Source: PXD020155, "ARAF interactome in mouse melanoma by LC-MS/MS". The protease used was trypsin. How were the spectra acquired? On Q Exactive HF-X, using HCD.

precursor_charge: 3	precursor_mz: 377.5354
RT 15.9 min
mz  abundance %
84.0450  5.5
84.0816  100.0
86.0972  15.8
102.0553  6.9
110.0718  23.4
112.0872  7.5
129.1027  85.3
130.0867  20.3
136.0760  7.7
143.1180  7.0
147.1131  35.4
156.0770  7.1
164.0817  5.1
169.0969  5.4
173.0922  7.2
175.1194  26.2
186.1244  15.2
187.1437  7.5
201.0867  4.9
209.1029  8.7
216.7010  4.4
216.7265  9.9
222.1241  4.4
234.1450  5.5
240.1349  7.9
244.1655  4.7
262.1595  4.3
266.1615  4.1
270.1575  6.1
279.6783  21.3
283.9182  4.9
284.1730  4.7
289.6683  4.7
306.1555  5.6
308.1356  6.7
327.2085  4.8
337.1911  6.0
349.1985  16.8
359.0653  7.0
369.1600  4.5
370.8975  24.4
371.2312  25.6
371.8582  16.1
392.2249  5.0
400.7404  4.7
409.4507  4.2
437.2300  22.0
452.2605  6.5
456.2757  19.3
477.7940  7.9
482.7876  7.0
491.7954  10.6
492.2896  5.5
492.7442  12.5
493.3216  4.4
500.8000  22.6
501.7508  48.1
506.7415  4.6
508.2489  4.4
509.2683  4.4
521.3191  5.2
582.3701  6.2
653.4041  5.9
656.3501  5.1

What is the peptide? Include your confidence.
KEAEDNLRR - 99%

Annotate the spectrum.
175.12 y1, 279.68 y4²⁺, 337.19 y5²⁺, 437.23 y7²⁺, 501.75 y8²⁺, 656.35 y5-NH3, 492.74 y8-H2O²⁺, 240.13 b2-H2O, 371.86 parent-NH3³⁺, 84.05 imm E-H2O, 84.08 imm K-NH3, 86.10 imm L/I, 102.06 imm E, 112.09 imm R-NH3